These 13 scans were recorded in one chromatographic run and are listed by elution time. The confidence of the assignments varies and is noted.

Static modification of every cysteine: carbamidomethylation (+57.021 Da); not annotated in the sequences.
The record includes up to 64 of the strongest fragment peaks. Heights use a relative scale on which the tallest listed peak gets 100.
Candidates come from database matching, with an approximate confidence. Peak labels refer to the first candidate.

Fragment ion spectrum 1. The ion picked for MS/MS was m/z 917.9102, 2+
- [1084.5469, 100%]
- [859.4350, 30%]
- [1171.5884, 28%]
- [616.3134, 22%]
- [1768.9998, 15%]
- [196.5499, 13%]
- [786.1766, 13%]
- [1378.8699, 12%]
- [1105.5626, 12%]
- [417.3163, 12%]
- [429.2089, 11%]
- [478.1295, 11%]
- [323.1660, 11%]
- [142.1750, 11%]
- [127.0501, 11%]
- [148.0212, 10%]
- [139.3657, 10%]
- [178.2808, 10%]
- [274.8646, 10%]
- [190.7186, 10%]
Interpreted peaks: [(616.31, "y8"), (859.44, "y11 +SGV"), (1084.55, "y14 +PGA"), (1171.59, "y15 +S"), (127.05, "b2-H2O")]
Ranking: {"GSESDSTSPGASGVGGGGGGVR": "60%"}

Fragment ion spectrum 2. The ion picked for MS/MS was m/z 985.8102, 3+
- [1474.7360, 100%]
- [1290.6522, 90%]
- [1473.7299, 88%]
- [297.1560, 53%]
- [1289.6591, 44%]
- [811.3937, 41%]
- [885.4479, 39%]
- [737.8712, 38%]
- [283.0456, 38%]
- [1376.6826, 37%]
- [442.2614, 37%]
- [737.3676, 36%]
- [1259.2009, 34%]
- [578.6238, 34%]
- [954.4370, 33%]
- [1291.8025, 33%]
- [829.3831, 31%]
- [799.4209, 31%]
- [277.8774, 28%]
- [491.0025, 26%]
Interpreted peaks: [(442.26, "y4"), (1289.66, "y13"), (1376.68, "y14 +S"), (1473.73, "y15 +P"), (737.37, "y15^2+"), (885.45, "y18^2+ +PAQ"), (1290.65, "y27^2+"), (829.38, "b10"), (297.16, "internal QPA"), (737.87, "y15^2+ isotope"), (1474.74, "y15 isotope")]
Ranking: {"FGGGGPPSTAAASQPAQPSPSSPTSHGPPPTK": "60%"}

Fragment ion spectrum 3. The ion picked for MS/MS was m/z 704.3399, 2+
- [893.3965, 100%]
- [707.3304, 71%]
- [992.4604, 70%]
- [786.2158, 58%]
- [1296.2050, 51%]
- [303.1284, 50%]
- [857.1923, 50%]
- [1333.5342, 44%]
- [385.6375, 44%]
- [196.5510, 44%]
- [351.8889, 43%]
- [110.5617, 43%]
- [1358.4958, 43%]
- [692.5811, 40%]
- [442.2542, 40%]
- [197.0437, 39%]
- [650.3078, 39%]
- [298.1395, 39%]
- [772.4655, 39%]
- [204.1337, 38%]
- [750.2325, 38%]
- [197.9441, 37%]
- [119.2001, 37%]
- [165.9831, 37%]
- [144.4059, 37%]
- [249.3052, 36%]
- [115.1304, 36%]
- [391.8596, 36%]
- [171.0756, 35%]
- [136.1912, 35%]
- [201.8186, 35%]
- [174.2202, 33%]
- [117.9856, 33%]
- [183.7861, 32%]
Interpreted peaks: [(650.31, "y5"), (707.33, "y6 +G"), (893.40, "y8 +DA"), (992.46, "y9 +V"), (303.13, "b4"), (171.08, "b2-H2O")]
Ranking: {"TSGGLVDAGPDYQK": "90%"}
Modifications: none
Monoisotopic mass: 1406.6678 Da
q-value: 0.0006

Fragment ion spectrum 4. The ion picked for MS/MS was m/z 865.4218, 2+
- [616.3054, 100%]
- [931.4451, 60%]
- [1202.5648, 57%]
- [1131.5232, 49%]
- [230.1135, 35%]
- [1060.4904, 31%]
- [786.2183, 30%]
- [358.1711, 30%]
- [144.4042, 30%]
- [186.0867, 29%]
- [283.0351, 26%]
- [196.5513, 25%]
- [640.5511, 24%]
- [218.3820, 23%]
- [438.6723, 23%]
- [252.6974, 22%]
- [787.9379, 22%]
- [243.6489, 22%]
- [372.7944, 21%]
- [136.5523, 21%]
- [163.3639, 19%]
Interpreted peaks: [(616.31, "y5"), (931.45, "y8 +SEV"), (1060.49, "y9 +E"), (1131.52, "y10 +A"), (1202.56, "y11 +A"), (186.09, "b2 +AN"), (230.11, "internal TQ")]
Ranking: {"ANLTQAAESEVPSQER": "90%"}
Modifications: none
Monoisotopic mass: 1728.8279 Da
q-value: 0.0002

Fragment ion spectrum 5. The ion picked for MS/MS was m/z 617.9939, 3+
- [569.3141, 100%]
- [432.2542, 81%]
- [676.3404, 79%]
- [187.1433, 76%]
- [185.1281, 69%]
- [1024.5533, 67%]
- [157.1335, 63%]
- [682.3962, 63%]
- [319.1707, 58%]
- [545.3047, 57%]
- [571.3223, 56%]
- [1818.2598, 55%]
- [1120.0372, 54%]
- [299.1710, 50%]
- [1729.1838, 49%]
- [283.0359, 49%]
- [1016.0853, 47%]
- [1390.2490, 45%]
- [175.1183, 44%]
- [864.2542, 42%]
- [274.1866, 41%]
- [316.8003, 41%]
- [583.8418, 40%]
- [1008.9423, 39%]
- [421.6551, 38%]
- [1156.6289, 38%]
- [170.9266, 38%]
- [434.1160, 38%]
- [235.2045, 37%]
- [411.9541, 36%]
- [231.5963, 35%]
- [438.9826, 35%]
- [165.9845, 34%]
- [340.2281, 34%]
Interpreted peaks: [(175.12, "y1 +R"), (319.17, "y3 +SG"), (432.25, "y4 +L"), (569.31, "y5 +H"), (682.40, "y6 +I"), (1024.55, "y9 +NEV"), (185.13, "b2 +LA"), (299.17, "b3 +N"), (157.13, "a2")]
Ranking: {"LANATAANTNEVIHLSGR": "90%"}
Modifications: none
Monoisotopic mass: 1850.9599 Da
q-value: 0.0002

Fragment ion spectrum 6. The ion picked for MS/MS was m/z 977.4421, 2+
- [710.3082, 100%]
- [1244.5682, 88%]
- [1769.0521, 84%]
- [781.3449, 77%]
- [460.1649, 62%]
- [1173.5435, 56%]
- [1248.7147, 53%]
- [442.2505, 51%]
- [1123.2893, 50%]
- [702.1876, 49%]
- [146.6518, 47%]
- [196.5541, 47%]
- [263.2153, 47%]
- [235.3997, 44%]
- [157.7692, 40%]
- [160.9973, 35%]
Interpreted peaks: [(1244.57, "y11"), (460.16, "b4"), (710.31, "b6 +IH"), (781.34, "b7 +A")]
Ranking: {"SNEEIHAMNAAYQNAYK": "60%"}

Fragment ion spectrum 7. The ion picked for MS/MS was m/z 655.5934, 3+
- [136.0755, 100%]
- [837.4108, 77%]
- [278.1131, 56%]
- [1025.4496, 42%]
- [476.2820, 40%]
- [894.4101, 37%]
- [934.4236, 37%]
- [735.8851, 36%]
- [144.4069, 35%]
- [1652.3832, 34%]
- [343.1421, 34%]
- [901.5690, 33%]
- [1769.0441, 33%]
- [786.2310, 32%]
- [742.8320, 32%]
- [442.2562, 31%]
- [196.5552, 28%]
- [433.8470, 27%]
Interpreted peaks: [(476.28, "y4"), (894.41, "y8"), (1025.45, "y9 +M"), (136.08, "Imm-Y")]
Ranking: {"SEEDDNSYMDSSEITSR": "60%"}

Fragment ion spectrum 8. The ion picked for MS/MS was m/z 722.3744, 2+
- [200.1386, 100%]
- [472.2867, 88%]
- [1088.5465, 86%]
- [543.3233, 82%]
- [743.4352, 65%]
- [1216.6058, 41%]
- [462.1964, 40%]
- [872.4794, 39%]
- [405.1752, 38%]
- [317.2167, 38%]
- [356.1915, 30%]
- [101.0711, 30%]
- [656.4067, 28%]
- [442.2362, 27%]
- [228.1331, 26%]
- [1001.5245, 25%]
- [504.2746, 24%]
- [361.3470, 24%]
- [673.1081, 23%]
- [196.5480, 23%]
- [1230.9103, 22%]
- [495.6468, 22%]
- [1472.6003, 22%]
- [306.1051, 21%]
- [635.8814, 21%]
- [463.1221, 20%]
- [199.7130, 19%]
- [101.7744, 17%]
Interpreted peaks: [(472.29, "y4"), (543.32, "y5 +A"), (656.41, "y6 +I"), (743.44, "y7 +S"), (872.48, "y8 +E"), (1001.52, "y9 +E"), (1088.55, "y10 +S"), (1216.61, "y11 +Q"), (228.13, "b2 +NI"), (356.19, "b3 +Q"), (200.14, "a2"), (101.07, "Imm-Q")]
Ranking: {"NIQSEESIAPSLR": "99%"}
Modifications: none
Monoisotopic mass: 1442.7365 Da
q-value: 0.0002

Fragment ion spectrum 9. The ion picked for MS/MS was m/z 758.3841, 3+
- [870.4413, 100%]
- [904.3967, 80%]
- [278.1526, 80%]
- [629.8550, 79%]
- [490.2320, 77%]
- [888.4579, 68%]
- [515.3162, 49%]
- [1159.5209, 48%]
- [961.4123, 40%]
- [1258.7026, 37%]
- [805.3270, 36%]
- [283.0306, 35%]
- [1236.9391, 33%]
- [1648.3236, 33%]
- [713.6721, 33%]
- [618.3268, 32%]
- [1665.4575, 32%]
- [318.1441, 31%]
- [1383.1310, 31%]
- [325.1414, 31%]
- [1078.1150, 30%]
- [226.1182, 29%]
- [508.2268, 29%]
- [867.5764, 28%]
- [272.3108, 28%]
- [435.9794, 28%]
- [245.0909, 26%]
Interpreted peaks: [(278.15, "y2 +MK"), (490.23, "y4 +PD"), (618.33, "y5 +K"), (888.46, "y8 +GNV"), (805.33, "b7"), (904.40, "b8 +V"), (961.41, "b9 +G"), (1159.52, "b11 +PT"), (870.44, "y8-H2O")]
Ranking: {"GYEHGNFVGPTIIGNVKPDMK": "90%"}
Modifications: none
Monoisotopic mass: 2272.1310 Da
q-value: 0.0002

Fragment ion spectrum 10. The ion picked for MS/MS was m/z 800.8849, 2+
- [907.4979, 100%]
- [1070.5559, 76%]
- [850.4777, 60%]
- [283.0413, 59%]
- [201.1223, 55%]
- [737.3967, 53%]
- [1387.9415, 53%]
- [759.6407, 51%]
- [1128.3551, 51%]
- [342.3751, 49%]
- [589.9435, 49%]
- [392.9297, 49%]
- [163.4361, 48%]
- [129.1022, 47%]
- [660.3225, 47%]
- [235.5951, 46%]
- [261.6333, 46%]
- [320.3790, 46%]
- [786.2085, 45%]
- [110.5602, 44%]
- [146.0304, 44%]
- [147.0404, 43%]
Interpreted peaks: [(737.40, "y7"), (850.48, "y8 +L"), (907.50, "y9 +G"), (1070.56, "y10 +Y")]
Ranking: {"ANDTEYGLASGVFTR": "90%"}
Modifications: none
Monoisotopic mass: 1599.7529 Da
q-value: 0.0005

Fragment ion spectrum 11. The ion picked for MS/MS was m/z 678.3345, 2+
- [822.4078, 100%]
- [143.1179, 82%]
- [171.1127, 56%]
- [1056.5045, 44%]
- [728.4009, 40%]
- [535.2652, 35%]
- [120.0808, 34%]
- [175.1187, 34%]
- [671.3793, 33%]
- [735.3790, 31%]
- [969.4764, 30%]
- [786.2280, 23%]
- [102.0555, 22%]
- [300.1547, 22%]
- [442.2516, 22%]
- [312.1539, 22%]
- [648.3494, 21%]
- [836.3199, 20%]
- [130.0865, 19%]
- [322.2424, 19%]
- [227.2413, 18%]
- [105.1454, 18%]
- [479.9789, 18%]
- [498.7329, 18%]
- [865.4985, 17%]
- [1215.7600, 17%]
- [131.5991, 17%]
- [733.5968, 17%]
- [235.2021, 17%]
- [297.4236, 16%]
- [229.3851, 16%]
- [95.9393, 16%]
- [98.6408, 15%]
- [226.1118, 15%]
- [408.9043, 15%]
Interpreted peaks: [(175.12, "y1 +R"), (535.27, "y4 +SCI"), (648.35, "y5 +I"), (735.38, "y6 +S"), (822.41, "y7 +S"), (969.48, "y8 +F"), (1056.50, "y9 +S"), (171.11, "b2 +GL"), (300.15, "b3 +E"), (143.12, "a2"), (102.06, "Imm-E"), (120.08, "Imm-F")]
Ranking: {"GLESFSSISCIR": "99%"}
Modifications: only the fixed ones
Monoisotopic mass: 1354.6551 Da
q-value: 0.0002

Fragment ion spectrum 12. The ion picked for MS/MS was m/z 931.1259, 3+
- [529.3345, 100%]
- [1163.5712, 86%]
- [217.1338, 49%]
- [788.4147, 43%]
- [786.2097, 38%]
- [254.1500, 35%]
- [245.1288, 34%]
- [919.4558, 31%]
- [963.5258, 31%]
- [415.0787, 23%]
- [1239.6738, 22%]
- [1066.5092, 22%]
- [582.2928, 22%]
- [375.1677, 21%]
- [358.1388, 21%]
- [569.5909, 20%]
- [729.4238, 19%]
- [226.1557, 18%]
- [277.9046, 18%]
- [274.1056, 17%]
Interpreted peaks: [(529.33, "y5"), (788.41, "y8 +GSD"), (919.46, "y9 +M"), (1163.57, "y11 +PF"), (582.29, "y11^2+"), (254.15, "b3-H2O"), (217.13, "internal PF-CO"), (245.13, "internal PF")]
Ranking: {"GTLFFSNEIQQYTVPFMGSDPSVVK": "60%"}

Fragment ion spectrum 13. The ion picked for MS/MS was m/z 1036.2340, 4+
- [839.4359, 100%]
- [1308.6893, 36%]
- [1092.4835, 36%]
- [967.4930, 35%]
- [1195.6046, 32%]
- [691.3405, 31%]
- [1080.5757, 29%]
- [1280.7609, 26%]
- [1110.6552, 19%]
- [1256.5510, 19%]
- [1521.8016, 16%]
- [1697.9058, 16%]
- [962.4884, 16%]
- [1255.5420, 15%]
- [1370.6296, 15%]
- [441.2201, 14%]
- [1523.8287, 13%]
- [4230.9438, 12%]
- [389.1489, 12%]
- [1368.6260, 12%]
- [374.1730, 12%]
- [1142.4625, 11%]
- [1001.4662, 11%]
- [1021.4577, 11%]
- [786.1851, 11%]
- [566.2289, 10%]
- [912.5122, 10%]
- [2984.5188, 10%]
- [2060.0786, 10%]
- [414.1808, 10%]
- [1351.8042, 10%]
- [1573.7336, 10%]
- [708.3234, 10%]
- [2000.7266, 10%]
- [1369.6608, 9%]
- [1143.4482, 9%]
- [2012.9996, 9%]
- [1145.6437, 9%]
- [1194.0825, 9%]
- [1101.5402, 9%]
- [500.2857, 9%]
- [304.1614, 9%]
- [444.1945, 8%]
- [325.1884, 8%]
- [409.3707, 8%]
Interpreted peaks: [(304.16, "y2 +ER"), (441.22, "y3 +H"), (839.44, "y7"), (967.49, "y8 +Q"), (1080.58, "y9 +I"), (1195.60, "y10 +D"), (1308.69, "y11 +L"), (1521.80, "y13 +NV"), (1092.48, "b9"), (1255.54, "b10 +Y"), (1368.63, "b11 +I"), (374.17, "internal IME"), (389.15, "internal MEQ"), (414.18, "internal NPMA"), (566.23, "internal LYEC"), (1256.55, "b10 isotope")]
Ranking: {"LLYECNPMAYIMEQAGGMATTGSMNVLDIQPTSIHER": "90%"}
Modifications: only the fixed ones
Monoisotopic mass: 4140.9087 Da
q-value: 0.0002

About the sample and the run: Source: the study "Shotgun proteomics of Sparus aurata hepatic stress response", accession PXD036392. This sample is of Sparus aurata origin. Label-free shotgun proteomics of gilthead seabream liver to characterise the hepatic stress response. Three separate trials (overcrowding, repeated net handling with air exposure, and hypoxia) each compared a control group with a challenged group in triplicate tanks, with two fish sampled per tank. Digestion of the proteins employed trypsin. The mass spectrometer was Q Exactive.